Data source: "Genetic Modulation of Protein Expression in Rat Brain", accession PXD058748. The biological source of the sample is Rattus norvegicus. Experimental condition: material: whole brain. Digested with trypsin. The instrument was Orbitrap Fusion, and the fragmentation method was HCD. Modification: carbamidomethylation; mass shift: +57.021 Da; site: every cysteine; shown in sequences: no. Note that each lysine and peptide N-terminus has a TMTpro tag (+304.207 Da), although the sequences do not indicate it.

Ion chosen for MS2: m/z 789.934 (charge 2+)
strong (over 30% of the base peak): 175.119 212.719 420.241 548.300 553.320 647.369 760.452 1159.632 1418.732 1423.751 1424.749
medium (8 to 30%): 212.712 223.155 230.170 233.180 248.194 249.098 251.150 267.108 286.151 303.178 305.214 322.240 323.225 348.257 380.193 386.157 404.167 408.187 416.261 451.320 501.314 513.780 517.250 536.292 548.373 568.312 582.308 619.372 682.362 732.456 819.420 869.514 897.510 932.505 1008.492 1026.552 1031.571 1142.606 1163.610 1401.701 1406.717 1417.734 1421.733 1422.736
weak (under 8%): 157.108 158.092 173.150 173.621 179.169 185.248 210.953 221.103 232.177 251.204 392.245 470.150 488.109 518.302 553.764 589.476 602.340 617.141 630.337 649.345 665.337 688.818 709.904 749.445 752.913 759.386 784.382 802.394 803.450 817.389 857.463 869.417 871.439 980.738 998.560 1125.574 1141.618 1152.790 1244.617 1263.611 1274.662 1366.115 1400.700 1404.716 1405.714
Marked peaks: 157.108 -> y1-H2O | 158.092 -> y1-NH3 | 175.119 -> y1 | 223.155 -> internal-LH-CO | 249.098 -> internal-HE-H2O | 251.150 -> internal-LH | 267.108 -> internal-HE | 286.151 -> y2-NH3 | 303.178 -> y2 | 305.214 -> whole tag | 380.193 -> internal-LHE | 386.157 -> internal-HEH-H2O | 392.245 -> a1 | 404.167 -> internal-HEH | 416.261 -> y3 | 420.241 -> b1 | 513.780 -> b6 2+ | 517.250 -> internal-LHEH | 536.292 -> y4-NH3 | 548.300 -> b2 | 553.320 -> y4 | 582.308 -> b7 2+ | 619.372 -> a3 | 630.337 -> b3-NH3 | 647.369 -> b3 | 665.337 -> y5-NH3 | 682.362 -> y5 | 732.456 -> a4 | 760.452 -> b4 | 802.394 -> y6-NH3 | 819.420 -> y6 | 869.514 -> a5 | 897.510 -> b5 | 932.505 -> y7 | 998.560 -> a6 | 1026.552 -> b6 | 1031.571 -> y8 | 1141.618 -> y9-H2O | 1142.606 -> y9-NH3 | 1159.632 -> y9 | 1163.610 -> b7
Matches:
#1 DQVLHEHIQR: 0.99
Modifications: only the fixed ones | Chemical formula: C62[13C]7H112N20[15N]2O20 | Calculated monoisotopic mass: 1577.8599 Da | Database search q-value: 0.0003 | Protein: GTPase activating protein and VPS9 domains 1 (Gapvd1, A0A8I5Y674) | Precursor neutral mass: 1577.853 Da | Order not fixed by the main ion series: none